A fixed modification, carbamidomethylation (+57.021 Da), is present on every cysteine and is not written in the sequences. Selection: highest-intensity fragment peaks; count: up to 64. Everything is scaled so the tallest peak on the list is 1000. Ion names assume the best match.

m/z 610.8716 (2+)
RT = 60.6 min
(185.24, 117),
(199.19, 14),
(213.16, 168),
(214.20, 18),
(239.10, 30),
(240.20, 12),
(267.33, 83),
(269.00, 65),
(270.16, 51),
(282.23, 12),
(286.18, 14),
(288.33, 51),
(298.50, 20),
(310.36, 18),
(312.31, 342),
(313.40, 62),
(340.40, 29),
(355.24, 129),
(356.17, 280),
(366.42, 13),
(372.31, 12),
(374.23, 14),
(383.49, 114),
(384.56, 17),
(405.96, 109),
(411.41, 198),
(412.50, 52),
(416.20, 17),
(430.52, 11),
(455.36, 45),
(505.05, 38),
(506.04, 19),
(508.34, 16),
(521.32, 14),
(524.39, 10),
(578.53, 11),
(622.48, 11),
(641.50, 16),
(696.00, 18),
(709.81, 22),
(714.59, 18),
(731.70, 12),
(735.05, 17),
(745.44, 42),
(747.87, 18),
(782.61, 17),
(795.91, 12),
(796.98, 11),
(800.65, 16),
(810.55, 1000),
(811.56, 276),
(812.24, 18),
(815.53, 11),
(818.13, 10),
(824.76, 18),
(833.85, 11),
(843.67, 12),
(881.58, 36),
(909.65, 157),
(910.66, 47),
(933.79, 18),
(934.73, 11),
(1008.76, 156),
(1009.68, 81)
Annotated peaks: 185.24 -> a2, 213.16 -> b2, 288.33 -> y2, 312.31 -> b3, 383.49 -> a4, 405.96 -> y7++, 411.41 -> b4, 412.50 -> b4 iso1, 455.36 -> y8++, 505.05 -> y9++, 810.55 -> y7, 811.56 -> y7 iso1, 909.65 -> y8, 910.66 -> y8 iso1, 1008.76 -> y9, 1009.68 -> y9 iso1
Top hit: VIVVPNPVDLR, probability 99%
Formula: C56H97N15O15
Precursor mass error: -0.2 ppm
Bonds covered: 4 of 10
Precursor neutral mass: 1219.729 Da

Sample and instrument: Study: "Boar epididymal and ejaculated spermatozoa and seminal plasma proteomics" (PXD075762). Source organism: Sus scrofa domesticus. Proteins were subjected to digestion with trypsin. Acquisition: CID on LTQ Orbitrap Velos. The fragment scans are low resolution (about ±0.5 m/z).